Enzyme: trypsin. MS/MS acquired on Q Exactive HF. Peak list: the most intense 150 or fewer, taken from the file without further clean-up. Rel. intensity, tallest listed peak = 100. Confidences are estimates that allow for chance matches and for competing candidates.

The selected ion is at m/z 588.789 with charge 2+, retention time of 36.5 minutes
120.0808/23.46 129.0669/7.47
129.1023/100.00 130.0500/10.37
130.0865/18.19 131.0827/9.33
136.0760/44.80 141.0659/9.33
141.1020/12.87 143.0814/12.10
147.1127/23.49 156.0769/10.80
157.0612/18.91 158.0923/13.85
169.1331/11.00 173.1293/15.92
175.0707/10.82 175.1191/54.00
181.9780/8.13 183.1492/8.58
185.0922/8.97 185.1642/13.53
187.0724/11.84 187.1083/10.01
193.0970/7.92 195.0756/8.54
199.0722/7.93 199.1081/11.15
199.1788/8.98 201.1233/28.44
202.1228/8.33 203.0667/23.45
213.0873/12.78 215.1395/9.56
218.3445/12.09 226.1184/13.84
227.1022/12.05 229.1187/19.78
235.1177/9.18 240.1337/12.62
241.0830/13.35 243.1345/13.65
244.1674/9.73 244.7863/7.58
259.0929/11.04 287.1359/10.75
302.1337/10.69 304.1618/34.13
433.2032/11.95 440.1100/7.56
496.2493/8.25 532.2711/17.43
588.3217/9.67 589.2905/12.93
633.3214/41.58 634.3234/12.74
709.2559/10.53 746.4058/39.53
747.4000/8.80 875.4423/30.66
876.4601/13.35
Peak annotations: 175.1191 -> y1, 304.1618 -> y2, 433.2032 -> y3, 532.2711 -> y4, 633.3214 -> y5, 746.4058 -> y6, 875.4423 -> y7, 203.0667 -> b2, 302.1337 -> b3, 158.0923 -> y1-17, 287.1359 -> y2-17, 175.0707 -> a2, 634.3234 -> y5 13C
Peptide call: SDVELTVEER 0.99
Modified residues: none; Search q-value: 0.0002; Measured neutral mass: 1175.563 Da; Specificity: one end was not made by the enzyme; Order not shown by the fragments: S1-D2